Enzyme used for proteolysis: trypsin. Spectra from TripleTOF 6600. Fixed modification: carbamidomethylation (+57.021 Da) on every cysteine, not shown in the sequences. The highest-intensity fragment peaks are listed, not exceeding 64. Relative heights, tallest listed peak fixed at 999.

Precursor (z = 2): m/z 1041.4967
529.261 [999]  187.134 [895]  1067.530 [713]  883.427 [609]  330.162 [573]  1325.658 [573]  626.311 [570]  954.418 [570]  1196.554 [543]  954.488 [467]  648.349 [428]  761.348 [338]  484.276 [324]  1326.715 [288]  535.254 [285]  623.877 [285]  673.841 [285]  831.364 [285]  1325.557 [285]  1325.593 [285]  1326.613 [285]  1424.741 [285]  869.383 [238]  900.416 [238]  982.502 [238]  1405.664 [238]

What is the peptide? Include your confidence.
TLDQAEVEEIAQETGFSSK - 99%

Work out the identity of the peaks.
| m/z | ion |
|---|---|
| 529.261 | b5+ |
| 1067.530 | y10+ |
| 883.427 | y8+ |
| 330.162 | b3+ |
| 626.311 | y6+ |
| 954.418 | y9+ |
| 1196.554 | y11+ |
| 1325.593 | y12+ |
| 1326.613 | y12+ isotope |
| 1424.741 | y13+ |
| 869.383 | b8-NH3+ |

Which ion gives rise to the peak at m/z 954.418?
The ion at m/z 954.418 is y9+, corresponding to the last 9 residues (AQETGFSSK), charge 1+.